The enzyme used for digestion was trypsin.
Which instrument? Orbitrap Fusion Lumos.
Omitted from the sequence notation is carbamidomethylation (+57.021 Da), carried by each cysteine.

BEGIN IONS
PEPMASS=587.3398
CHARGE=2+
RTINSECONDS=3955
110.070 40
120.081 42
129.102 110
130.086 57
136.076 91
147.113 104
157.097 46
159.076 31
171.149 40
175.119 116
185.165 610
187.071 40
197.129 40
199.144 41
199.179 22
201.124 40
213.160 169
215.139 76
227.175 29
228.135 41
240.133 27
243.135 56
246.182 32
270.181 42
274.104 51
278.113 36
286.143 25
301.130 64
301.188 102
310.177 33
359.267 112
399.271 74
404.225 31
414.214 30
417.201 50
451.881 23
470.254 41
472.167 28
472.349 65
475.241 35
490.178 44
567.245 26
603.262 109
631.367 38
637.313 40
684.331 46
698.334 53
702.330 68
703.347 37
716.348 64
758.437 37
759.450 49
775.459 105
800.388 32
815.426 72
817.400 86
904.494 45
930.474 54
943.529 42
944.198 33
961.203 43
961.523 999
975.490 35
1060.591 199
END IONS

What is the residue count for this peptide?
The peptide has 11 residues.

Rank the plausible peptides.
IVGESSEILVK (confidence 99%)

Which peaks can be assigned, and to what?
{"y1": 147.11, "y2": 246.18, "y3": 359.27, "y4": 472.35, "y7": 775.46, "y8": 904.49, "y9": 961.52, "y10": 1060.59, "b2": 213.16, "b3": 270.18, "b7": 702.33, "y1-H2O": 129.10, "y1-NH3": 130.09, "y7-NH3": 758.44, "a2": 185.17, "internal-VG": 157.10, "internal-GE-CO": 159.08, "internal-GE": 187.07, "internal-IL-CO": 199.18, "internal-EI-CO": 215.14, "internal-IL": 227.18, "internal-EI": 243.14, "internal-GES": 274.10, "internal-VGE": 286.14, "internal-SSEI": 417.20}

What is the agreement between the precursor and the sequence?
The calculated m/z equals 587.3399; accordingly, the error equals -0.2 ppm.

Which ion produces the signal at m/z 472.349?
The signal at m/z 472.349 is annotated y4: the last 4 residues (ILVK), charge 1+.

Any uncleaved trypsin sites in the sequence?
None were missed.

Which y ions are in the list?
y1, y2, y3, y4, y7, y8, y9 and y10.